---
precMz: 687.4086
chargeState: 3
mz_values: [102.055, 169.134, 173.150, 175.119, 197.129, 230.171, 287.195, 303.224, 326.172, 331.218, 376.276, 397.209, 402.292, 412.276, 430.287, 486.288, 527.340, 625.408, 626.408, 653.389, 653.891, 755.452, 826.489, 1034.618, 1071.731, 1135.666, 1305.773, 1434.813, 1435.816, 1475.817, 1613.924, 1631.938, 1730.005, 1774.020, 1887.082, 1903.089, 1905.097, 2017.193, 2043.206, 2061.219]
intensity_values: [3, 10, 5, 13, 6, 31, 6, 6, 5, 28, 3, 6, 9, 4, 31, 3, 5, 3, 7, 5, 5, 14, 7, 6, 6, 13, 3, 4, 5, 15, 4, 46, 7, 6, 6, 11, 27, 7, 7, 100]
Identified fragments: 230.171 (tag ion); 430.287 (b2); 331.218 (b1); 755.452 (b5); 1135.666 (y8); 175.119 (y1); 402.292 (a2); 826.489 (b6); 626.408 (b4); 1730.005 (y14); 303.224 (a1); 1034.618 (y7); 397.209 (int. PVEA); 1435.816 (y11 isotope); 326.172 (int. PVE); 527.340 (b3); 653.891 (y10(2+) isotope); 653.389 (y10(2+)); 412.276 (b2-H2O); 1434.813 (y11); 1305.773 (y10); 102.055 (imm E)
Interpretation: (tmt)-TVPVEAVTSK(tmt)TSNIR
ID confidence: 0.99
Formula: C84[13C]8H160N22[15N]2O28 | Error: -0.2 ppm | Matched intensity: 44% | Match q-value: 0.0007 | From protein: Src substrate cortactin (CTTN, Q14247) | Species: Homo sapiens

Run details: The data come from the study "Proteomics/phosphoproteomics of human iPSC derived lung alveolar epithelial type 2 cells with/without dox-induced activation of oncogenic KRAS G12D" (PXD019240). Sample species: Homo sapiens. Sample details: strain: iPSC line with NKX2-1 GFP and SFTPC tdTomato reporters; material: iPSC-derived alveolar epithelial type 2 cells; genotype: doxycycline-inducible KRAS G12D in AAVS1; extract: whole proteome; tmt mix: doxycycline vs vehicle. The digesting enzyme was trypsin. Spectra were acquired on Q Exactive HF-X. Peaks come from MaxQuant's processed lists, in which most multiply charged fragments are given as 1+.